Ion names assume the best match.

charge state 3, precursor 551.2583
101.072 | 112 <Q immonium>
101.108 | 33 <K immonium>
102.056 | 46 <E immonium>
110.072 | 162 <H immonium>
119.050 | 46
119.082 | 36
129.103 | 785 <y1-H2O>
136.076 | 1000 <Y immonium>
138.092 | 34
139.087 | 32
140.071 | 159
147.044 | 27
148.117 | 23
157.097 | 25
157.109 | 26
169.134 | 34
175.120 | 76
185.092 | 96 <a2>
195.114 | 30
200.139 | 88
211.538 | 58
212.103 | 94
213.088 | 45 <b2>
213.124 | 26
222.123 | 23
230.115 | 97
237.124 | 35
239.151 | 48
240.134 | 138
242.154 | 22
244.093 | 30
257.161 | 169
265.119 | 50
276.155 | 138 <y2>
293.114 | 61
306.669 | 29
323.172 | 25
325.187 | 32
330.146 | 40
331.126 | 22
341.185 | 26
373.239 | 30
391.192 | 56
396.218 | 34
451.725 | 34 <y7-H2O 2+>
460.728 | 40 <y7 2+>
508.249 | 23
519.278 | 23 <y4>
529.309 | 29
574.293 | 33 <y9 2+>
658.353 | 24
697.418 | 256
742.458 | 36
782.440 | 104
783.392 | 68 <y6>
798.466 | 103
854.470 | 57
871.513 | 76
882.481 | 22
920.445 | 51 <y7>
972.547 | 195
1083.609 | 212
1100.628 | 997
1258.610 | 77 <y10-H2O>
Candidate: [Gln->pyro-Glu]-QTYENIHTYKDEK, 99%
Modifications: cyclisation to pyroglutamate on the N-terminus | Molecular formula: C73H106N18O26 | Calculated mass: 1650.7526 Da | Intensity explained: 41% | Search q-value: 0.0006 | Protein match: Putative acetyltransferase YjbC (yjbC, O31601) | Protein positions: 151-163 | Measured neutral mass: 1650.753 Da | Residues the ladder does not order: Q1-T2, Y3-E4, N5-I6, T8-Y9, K10-D11, E12-K13

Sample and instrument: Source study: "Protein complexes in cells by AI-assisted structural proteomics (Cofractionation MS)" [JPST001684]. The sample under study is from Bacillus subtilis subsp. subtilis str. 168. Sample details: strain: 168. Cleaved with trypsin. Data were collected on Q Exactive.